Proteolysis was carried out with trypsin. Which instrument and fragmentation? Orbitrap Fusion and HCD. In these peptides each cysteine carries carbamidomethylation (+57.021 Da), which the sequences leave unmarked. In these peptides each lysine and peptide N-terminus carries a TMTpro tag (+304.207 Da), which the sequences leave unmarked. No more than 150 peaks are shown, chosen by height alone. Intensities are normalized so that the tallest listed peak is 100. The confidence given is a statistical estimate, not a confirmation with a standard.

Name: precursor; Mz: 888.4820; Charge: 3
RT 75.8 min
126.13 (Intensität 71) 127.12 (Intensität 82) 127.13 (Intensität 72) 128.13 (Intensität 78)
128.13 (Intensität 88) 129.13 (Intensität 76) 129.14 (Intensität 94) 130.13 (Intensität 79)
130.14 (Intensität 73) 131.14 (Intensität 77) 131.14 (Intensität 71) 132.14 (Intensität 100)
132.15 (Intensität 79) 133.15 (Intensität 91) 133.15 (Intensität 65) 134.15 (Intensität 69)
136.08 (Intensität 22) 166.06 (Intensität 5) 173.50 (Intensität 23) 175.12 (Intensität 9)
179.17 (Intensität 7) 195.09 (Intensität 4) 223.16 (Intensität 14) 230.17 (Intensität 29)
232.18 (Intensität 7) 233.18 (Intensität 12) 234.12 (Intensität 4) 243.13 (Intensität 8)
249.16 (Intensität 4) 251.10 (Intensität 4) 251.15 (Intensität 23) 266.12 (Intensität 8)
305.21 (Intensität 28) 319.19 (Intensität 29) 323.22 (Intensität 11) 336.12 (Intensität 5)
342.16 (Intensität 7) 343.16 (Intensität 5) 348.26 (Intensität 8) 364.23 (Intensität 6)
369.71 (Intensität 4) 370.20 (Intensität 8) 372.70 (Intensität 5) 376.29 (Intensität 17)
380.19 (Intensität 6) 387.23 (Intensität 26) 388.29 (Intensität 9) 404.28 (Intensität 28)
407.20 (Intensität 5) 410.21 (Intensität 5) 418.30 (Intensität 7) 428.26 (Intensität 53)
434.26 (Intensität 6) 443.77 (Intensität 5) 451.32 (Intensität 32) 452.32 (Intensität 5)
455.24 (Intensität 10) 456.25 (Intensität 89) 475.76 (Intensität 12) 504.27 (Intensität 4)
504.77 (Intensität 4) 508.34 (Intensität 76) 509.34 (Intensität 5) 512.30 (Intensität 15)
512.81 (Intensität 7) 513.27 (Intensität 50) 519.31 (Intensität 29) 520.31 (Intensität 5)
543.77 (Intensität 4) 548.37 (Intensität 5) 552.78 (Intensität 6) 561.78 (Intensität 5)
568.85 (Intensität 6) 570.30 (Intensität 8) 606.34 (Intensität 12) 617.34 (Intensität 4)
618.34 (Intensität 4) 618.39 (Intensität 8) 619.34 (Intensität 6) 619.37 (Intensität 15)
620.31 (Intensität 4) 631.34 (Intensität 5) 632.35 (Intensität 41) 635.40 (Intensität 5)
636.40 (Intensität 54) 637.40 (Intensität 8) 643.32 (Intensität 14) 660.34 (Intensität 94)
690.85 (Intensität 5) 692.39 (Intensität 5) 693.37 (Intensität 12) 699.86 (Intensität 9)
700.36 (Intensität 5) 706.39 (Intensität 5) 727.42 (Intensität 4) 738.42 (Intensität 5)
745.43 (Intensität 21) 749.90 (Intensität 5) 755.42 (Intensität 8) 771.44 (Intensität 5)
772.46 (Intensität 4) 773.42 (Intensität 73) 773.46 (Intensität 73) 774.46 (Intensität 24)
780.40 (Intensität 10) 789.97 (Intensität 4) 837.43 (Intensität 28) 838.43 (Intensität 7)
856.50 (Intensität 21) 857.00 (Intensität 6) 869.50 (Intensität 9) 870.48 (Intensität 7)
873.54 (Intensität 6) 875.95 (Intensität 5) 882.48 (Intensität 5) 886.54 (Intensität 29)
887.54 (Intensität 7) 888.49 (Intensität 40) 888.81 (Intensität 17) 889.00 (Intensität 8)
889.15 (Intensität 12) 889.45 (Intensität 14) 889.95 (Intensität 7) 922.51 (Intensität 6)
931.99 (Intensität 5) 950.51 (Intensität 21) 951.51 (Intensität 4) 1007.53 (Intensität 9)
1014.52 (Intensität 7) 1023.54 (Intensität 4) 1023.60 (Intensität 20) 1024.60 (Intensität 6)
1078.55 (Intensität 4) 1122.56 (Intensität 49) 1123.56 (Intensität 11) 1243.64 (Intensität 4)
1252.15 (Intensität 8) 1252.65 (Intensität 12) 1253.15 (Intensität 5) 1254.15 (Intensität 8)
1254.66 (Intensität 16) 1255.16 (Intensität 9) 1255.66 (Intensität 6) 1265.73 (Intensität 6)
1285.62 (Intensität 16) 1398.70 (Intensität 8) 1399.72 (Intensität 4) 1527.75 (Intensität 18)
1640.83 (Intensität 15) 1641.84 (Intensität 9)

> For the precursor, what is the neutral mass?
That works out to 2662.424 Da: (m/z − 1.00728) × 3.

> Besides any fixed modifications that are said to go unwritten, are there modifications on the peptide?
No reportable modification.

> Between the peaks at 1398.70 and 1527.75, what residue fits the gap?
Gap of 129.05 observed, consistent with residue mass 129.04 for glutamate (E).

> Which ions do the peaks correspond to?
* 451.32 = y1
* 508.34 = y2
* 636.40 = y3
* 773.46 = y4
* 387.23 = y4(2+)
* 886.54 = y5
* 443.77 = y5(2+)
* 1023.60 = y6
* 512.30 = y6(2+)
* 568.85 = y7(2+)
* 1265.73 = y8
* 771.44 = y10(2+)
* 404.28 = b1
* 519.31 = b2
* 606.34 = b3
* 693.37 = b4
* 780.40 = b5
* 837.43 = b6
* 950.51 = b7
* 1007.53 = b8
* 1122.56 = b9
* 1285.62 = b10
* 1398.70 = b11
* 1527.75 = b12
* 1640.83 = b13
* 1014.52 = b16(2+)
* 1078.55 = b17(2+)
* 618.39 = y3-H2O
* 619.37 = y3-NH3
* 376.29 = a1
* 922.51 = a7
* 882.48 = precursor-H2O(3+)
* 888.49 = precursor(3+)
* 223.16 = int. LH-CO
* 243.13 = int. LE
* 251.15 = int. LH
* 266.12 = int. HQ
* 336.12 = int. GDY
* 343.16 = int. GLGD
* 364.23 = int. LHI
* 380.19 = int. ELH
* 136.08 = immonium Y
* 305.21 = whole tag
* 126.13 = reporter ion
* 127.12 = reporter ion
* 127.13 = reporter ion
* 128.13 = reporter ion
* 128.13 = reporter ion
* 129.13 = reporter ion
* 129.14 = reporter ion
* 130.13 = reporter ion
* 130.14 = reporter ion
* 131.14 = reporter ion
* 131.14 = reporter ion
* 132.14 = reporter ion
* 132.15 = reporter ion
* 133.15 = reporter ion
* 133.15 = reporter ion
* 134.15 = reporter ion
* 452.32 = y1 13C
* 509.34 = y2 13C
* 512.81 = y6(2+) 13C
* 520.31 = b2 13C
* 637.40 = y3 13C
* 774.46 = y4 13C
* 838.43 = b6 13C
* 887.54 = y5 13C
* 888.81 = precursor(3+) 13C
* 889.15 = precursor(3+) 13C2
* 951.51 = b7 13C
* 1024.60 = y6 13C
* 1123.56 = b9 13C
* 1399.72 = b11 13C
* 1641.84 = b13 13C

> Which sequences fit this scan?
VDSSSGLGDYLELHIHQGK - very high